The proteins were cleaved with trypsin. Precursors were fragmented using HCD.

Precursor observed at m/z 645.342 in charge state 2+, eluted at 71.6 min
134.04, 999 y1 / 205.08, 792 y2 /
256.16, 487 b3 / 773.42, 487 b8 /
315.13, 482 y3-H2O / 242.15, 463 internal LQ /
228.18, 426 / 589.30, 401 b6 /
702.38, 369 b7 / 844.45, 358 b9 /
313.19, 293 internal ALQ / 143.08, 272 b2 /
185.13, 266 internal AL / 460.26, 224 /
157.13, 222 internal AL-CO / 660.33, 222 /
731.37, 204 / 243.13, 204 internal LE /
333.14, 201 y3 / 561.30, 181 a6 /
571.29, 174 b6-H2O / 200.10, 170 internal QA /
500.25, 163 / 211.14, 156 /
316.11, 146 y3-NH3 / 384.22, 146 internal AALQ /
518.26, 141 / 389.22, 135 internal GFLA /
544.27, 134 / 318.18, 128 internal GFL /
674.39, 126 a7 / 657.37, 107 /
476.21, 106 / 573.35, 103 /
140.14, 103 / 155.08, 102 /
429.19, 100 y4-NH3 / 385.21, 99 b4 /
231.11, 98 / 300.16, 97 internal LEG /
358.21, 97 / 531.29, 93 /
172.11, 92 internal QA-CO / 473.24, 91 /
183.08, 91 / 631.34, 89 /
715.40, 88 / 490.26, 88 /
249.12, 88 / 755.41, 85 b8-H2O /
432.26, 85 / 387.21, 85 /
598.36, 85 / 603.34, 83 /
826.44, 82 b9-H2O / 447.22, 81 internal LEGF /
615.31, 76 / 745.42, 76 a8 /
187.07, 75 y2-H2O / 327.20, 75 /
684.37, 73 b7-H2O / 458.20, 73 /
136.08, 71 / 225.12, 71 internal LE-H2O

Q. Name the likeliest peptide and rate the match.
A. AALEGFLAALQAD
Certainty: 99%

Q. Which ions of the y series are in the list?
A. y1, y2 and y3.

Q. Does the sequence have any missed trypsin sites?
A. No missed sites.

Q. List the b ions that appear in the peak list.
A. b2, b3, b4, b6, b7, b8 and b9.